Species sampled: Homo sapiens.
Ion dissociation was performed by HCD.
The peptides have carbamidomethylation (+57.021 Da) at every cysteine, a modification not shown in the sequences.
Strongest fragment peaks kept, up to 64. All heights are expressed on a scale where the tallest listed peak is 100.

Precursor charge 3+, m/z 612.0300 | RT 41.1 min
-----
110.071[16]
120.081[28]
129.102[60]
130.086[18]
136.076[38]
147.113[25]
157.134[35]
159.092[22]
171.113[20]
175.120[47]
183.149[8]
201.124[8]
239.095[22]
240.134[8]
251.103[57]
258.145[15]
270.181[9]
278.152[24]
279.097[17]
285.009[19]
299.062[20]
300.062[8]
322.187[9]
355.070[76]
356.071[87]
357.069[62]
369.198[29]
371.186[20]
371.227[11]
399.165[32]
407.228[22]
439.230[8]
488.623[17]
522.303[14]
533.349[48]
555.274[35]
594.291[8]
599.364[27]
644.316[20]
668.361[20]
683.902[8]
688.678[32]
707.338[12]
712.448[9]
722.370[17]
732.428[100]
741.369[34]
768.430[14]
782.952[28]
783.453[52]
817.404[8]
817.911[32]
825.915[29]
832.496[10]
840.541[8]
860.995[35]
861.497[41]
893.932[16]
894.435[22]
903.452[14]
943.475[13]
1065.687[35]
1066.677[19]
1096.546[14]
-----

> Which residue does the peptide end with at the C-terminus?
Arginine (R)

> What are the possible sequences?
IGVTPWDPKKIPKQAR
Estimated confidence: 0.99
Runners-up: none in contention

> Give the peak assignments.
159.092 imm. W, 171.113 b(2), 175.120 y(1), 240.134 internal-GVT-H2O, 258.145 internal-GVT, 270.181 b(3), 371.227 b(4), 399.165 internal-PWD, 522.303 y(13)+++, 533.349 y(9)++, 599.364 y(5), 683.902 y(11)++, 712.448 y(6), 732.428 y(12)++, 782.952 y(13)++, 783.453 y(13)++ isotope, 832.496 y(14)++, 840.541 y(7), 860.995 y(15)++, 861.497 y(15)++ isotope, 1065.687 y(9)